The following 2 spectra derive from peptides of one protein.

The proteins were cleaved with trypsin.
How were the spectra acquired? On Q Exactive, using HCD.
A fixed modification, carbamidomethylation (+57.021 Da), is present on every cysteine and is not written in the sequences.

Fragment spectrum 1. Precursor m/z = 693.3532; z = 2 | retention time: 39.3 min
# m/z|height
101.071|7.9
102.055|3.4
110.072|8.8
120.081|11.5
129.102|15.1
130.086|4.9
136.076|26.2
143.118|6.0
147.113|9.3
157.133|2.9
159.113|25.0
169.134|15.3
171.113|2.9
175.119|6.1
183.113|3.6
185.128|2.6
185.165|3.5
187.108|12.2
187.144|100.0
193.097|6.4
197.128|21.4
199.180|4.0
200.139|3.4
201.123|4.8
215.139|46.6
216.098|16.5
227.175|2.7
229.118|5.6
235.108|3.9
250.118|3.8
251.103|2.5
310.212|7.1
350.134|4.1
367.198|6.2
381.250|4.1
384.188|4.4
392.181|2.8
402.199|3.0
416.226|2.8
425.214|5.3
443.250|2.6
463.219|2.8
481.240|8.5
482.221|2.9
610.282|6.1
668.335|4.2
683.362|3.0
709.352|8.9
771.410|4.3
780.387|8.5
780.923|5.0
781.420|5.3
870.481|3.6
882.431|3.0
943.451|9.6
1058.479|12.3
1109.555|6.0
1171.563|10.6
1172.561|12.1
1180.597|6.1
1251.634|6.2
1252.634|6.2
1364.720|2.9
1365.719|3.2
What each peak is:
imm E 102.06
y1-H2O 129.10
y1-NH3 130.09
imm Y 136.08
AV-CO internal 143.12
y1 147.11
AV internal 171.11
a2 187.14
b2-H2O 197.13
LL-CO internal 199.18
LD-CO internal 201.12
b2 215.14
LL internal 227.18
LD internal 229.12
YA internal 235.11
b3-H2O 310.21
DYA internal 350.13
y3 367.20
LDY internal 392.18
b4 443.25
LDYA internal 463.22
y4 481.24
y5 610.28
y6 709.35
y7 780.39
y8 943.45
y9 1058.48
y10 1171.56
y10+i 1172.56
Putative IDs:
* TLLDYAVENGYK | 99%
Likely also present: SVTNIPVIAAGGIVDKDSYR [z=3] - y1 175.12, b2 187.11, b4 402.20, y3 425.21, y5 668.34, y7 882.43, y10 1109.56, y11 1180.60, y12 1251.63, y13 1364.72

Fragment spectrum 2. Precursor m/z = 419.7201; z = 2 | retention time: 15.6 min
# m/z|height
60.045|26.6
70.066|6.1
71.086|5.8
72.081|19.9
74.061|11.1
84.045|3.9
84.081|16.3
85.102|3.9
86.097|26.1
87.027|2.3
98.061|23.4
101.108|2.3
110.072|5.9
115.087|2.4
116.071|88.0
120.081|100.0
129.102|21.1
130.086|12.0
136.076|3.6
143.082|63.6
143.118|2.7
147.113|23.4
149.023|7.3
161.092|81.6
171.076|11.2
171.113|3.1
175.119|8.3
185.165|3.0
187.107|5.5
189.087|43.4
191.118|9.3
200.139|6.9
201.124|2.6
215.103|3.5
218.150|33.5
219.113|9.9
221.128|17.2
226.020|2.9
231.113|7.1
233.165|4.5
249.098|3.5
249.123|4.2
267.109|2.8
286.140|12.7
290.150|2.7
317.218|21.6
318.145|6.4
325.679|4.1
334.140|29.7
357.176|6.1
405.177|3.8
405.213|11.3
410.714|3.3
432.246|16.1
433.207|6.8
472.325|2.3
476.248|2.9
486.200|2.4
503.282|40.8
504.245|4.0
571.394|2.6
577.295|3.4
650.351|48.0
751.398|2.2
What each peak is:
a1 60.05
imm V 72.08
imm T 74.06
imm K-NH3 84.08
imm K 101.11
imm F 120.08
y1-H2O 129.10
y1-NH3 130.09
VA-CO internal 143.12
y1 147.11
a2 161.09
b2-H2O 171.08
VA internal 171.11
DV-CO internal 187.11
b2 189.09
FA-CO internal 191.12
y2-H2O 200.14
y2-NH3 201.12
DV internal 215.10
y2 218.15
FA internal 219.11
TF-CO internal 221.13
TF-H2O internal 231.11
TF internal 249.12
ADV internal 286.14
y3 317.22
b3-H2O 318.15
y6²⁺ 325.68
FAD internal 334.14
ADVA internal 357.18
precursor-H2O²⁺ 410.71
y4 432.25
FADV internal 433.21
y5 503.28
y6 650.35
y7 751.40
Putative IDs:
* STFADVAK | 99%

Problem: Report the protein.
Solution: Phosphopentomutase (deoB, A3DD83, Acetivibrio thermocellus).

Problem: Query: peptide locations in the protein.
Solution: TLLDYAVENGYK (219-230), STFADVAK (359-366).

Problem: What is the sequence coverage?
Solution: 20/388 residues (5%).